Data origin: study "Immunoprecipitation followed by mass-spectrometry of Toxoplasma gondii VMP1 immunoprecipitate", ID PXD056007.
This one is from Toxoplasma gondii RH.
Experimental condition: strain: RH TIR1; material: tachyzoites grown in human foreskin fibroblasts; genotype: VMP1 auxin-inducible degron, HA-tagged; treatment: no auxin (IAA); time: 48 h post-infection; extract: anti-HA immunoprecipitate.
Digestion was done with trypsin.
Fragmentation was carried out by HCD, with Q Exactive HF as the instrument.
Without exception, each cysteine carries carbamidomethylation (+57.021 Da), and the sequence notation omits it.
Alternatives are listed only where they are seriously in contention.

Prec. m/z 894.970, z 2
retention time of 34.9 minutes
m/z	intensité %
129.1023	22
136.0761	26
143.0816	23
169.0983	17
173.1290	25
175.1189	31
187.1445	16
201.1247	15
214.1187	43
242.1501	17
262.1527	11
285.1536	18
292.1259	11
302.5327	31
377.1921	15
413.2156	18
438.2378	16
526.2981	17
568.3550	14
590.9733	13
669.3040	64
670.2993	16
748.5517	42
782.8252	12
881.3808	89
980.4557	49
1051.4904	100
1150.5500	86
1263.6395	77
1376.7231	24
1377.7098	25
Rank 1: AAAAQLLVAVPDYEAMR, 0.99
Chemical formula: C79H129N21O24S
Monoisotopic mass: 1787.9240 Da
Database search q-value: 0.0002
Source protein: non-specific serine/threonine protein kinase (BN1205_071990, A0A0F7UVV5)
Precursor neutral mass: 1787.925 Da
Order not shown by the fragments: P11-D12, Y13-E14, A15-M16
Labelled peaks:
136.08 → imm Y
143.08 → b2
175.12 → y1
214.12 → b3
242.15 → internal QL
285.15 → b4
377.19 → y3
413.22 → b5
526.30 → b6
669.30 → y5
881.38 → y7
980.46 → y8
1051.49 → y9
1150.55 → y10
1263.64 → y11
1376.72 → y12